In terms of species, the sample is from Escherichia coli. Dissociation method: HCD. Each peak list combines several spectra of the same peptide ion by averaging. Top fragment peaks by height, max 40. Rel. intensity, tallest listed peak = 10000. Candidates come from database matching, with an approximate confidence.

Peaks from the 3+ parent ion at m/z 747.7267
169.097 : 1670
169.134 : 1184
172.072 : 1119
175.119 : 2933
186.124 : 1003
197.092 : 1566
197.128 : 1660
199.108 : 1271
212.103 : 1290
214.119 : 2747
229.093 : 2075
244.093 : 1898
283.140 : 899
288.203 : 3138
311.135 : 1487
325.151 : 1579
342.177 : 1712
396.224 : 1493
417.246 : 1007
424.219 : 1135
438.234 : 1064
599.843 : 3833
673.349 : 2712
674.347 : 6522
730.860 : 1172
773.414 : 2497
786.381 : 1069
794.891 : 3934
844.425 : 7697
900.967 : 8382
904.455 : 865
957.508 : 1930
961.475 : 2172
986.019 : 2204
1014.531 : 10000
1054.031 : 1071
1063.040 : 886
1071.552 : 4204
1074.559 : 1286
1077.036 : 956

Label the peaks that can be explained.
y1 175.119, y2 288.203, y3 417.246, y6 674.347, y7 773.414, y8 904.455, y9 961.475, y10 1074.559, y12++ 673.349, y13++ 730.860, y14++ 794.891, y15++ 844.425, y16++ 900.967, y17++ 957.508, y18++ 986.019, y19++ 1014.531, y20++ 1071.552, b2 214.119, y14-NH3++ 786.381, y20-NH3++ 1063.040, b2-NH3 197.092, b4-NH3 311.135, b5-NH3 424.219, a2 186.124, internal NG 172.072, internal NGG 229.093, internal QD 244.093, internal NGGL 342.177

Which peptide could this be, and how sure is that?
VNGGLLVQDRDLGMVGAEELR [99%]

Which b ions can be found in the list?
b2.